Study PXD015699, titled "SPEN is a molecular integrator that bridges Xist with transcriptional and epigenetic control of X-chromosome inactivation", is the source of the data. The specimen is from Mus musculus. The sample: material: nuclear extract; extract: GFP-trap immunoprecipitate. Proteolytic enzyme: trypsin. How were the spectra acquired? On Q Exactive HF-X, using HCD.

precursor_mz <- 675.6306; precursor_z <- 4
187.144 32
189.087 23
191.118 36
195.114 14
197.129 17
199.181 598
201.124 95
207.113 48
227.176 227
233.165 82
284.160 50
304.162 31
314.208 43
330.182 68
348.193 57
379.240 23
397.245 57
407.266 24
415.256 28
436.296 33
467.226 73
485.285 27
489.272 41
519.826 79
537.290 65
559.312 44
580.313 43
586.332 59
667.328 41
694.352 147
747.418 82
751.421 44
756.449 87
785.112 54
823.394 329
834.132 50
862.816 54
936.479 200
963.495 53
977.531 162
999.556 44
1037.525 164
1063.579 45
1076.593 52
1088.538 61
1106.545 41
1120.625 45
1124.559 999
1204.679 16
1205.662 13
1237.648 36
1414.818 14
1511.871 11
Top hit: ISFILEKENNPPLKVPTKEDLFK (confidence 0.90)
Monoisotopic mass: 2698.4946 Da | Explained intensity: 15% | Cleavages seen: 10 of 22 | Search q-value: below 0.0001 | Protein's organism: Mus musculus | Observed mass: 2698.493 Da
Fragment matches: y8 at 977.53 | b2 at 201.12 | y13^2 at 756.45 | b3-18 at 330.18 | b3 at 348.19 | y22^3 at 862.82 | y9 at 1076.59 | y18^2 at 1063.58 | y8^2 at 489.27 | y3 at 407.27 | y10 at 1204.68 | y12 at 1414.82 | y13 at 1511.87
Apparently also in the isolation window: LISTLENLYER [z=2] - b2 at 227.18 | y2 at 304.16 | b3 at 314.21 | b4 at 415.26 | y3 at 467.23 | y4 at 580.31 | y5 at 694.35 | y6 at 823.39 | y7 at 936.48 | y8 at 1037.53 | y9 at 1124.56 | y10 at 1237.65